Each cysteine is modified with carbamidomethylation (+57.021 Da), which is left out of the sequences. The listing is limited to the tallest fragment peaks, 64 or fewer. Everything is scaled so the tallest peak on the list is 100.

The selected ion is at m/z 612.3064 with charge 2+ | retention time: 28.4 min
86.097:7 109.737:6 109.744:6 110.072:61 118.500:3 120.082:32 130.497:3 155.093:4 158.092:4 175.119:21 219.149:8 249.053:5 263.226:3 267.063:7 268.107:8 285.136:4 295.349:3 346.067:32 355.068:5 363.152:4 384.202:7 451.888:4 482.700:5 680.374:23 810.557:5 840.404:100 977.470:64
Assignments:
- imm. L/I, 86.097
- imm. H, 110.072
- imm. F, 120.082
- y1-NH3+, 158.092
- y1+, 175.119
- a2+, 219.149
- int FH, 285.136
- b3+, 384.202
- y5+, 680.374
- y6+, 840.404
- y7+, 977.470
Leading candidate: VFHCTQYIR
Confidence: firm
Molecular formula: C55H82N16O14S
Theoretical neutral mass: 1222.5917 Da
Precursor error: +5.3 ppm
Bonds covered: 4 of 8
Source protein: Phenylalanine-4-hydroxylase (Pah, P04176)
Measured neutral mass: 1222.598 Da

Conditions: This one is from Rattus norvegicus. Sample details: material: liver subcellular fraction; extract: co-immunoprecipitation. Peptides were generated by digestion with trypsin.